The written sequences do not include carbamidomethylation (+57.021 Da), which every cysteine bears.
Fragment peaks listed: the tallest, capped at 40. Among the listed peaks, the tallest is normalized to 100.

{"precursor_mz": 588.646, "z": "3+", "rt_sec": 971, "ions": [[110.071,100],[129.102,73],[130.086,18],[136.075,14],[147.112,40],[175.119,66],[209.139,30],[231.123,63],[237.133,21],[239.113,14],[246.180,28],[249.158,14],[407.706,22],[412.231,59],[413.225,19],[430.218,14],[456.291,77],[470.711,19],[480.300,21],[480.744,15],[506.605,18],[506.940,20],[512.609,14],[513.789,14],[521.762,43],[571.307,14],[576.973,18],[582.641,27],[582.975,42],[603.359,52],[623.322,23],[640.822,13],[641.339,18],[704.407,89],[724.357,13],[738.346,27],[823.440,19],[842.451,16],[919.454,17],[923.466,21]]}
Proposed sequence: LDTHRDGKHTFPIAR
Assignment confidence: 99%
Modified residues: none; Formula: C77H122N26O22; Matched intensity: 55%; Cleavages seen: 8 of 14; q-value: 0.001; Protein: Hemopexin (hpxb, A0A1S3MVQ2); Species: Salmo salar; Observed mass: 1762.916 Da; Stretches of unproven order: L1-D2, T3-R5, G7-K8, P12-A14
Fragment ions:
* 110.071 = imm H
* 175.119 = y1
* 239.113 = int. TH
* 412.231 = y7-H2O^2
* 456.291 = y4
* 512.609 = y13^3
* 513.789 = y9^2
* 521.762 = b9-H2O^2
* 571.307 = y10^2
* 582.641 = precursor-H2O^3
* 582.975 = precursor-NH3^3
* 603.359 = y5
* 623.322 = b5
* 704.407 = y6
* 738.346 = b6
* 923.466 = b8

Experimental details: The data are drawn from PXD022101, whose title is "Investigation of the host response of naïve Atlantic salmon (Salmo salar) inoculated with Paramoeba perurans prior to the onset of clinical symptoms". Derived from Salmo salar. Recorded for this sample: material: blood serum. Proteins were subjected to digestion with trypsin. Recorded with HCD fragmentation (instrument: Q Exactive).